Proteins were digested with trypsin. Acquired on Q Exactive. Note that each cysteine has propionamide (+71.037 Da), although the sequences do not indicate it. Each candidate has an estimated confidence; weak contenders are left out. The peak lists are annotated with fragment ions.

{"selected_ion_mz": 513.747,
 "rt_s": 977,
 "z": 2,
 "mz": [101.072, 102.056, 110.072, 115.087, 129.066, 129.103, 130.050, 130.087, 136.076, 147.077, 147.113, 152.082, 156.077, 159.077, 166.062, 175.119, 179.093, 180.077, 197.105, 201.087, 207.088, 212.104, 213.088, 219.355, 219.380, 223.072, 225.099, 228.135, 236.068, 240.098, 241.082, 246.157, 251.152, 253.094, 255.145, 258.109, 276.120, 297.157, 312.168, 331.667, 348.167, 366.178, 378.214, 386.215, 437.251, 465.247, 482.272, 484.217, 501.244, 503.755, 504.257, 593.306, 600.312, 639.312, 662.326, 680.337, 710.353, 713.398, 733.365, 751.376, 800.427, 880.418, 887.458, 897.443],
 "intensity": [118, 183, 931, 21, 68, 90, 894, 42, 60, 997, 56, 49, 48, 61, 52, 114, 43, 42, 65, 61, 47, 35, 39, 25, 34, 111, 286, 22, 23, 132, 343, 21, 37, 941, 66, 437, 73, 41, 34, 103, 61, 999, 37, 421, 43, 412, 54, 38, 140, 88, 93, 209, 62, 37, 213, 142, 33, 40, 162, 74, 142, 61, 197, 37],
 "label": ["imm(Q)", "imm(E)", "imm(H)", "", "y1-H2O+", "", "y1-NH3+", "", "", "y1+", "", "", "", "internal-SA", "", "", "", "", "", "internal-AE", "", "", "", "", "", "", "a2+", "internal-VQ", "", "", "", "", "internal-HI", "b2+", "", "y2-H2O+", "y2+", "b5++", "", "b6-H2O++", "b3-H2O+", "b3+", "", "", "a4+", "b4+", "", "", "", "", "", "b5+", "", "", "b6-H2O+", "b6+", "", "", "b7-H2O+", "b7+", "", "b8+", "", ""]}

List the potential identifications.
1) DHIVQSAEQ: 99%